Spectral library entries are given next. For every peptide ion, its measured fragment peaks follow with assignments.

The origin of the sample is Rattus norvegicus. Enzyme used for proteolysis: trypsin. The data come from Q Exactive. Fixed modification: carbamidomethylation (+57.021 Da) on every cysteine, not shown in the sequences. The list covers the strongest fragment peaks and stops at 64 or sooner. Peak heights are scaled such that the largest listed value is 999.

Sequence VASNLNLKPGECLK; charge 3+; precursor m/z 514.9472
120.081	153	?
129.103	559	y(1)-H2O
130.087	114	y(1)-NH3
136.075	335	?
143.118	390	a(2)
147.113	185	y(1)
157.098	94	?
171.112	227	b(2)
175.118	338	?
183.150	73	?
200.138	91	int. NL-CO
201.123	76	?
202.081	267	int. SN
228.136	143	int. NL
230.077	85	?
256.165	143	?
273.119	98	int. ASN
284.126	67	int. PGE
288.204	68	?
315.168	111	int. SNL
411.250	104	?
420.233	82	y(3)
429.207	80	int. SNLN
444.154	102	int. PGEC
557.240	94	int. PGECL
575.278	164	?
586.339	86	y(10)++
606.297	70	y(5)
674.349	150	?
685.377	123	?
686.865	73	y(12)++
687.378	83	?
703.346	999	y(6)
705.347	76	?
722.391	73	y(13)++
748.327	71	?
773.408	87	?
831.436	249	y(7)
944.509	93	y(8)
1058.574	118	y(9)
Confidence: 99%

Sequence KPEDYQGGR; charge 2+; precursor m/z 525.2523
129.102	763	?
130.086	52	?
147.113	147	?
154.049	74	?
158.092	57	y(1)-NH3
171.076	52	?
175.118	272	y(1)
183.112	175	?
199.108	62	?
209.128	52	b(2)-NH3
226.154	130	b(2)
227.102	85	b(4)-NH3++
235.073	74	?
244.164	72	?
289.162	80	y(3)
304.164	42	?
337.189	40	b(3)-H2O
342.130	48	int. PED
355.196	41	b(3)
417.223	44	y(4)
492.775	132	?
516.748	51	?
517.239	41	?
532.267	61	?
580.281	219	y(5)
660.366	77	?
695.309	251	y(6)
716.388	59	?
789.405	177	?
804.429	57	?
815.450	58	?
824.361	379	?
921.395	999	y(8)
1010.361	47	?
Confidence: 99%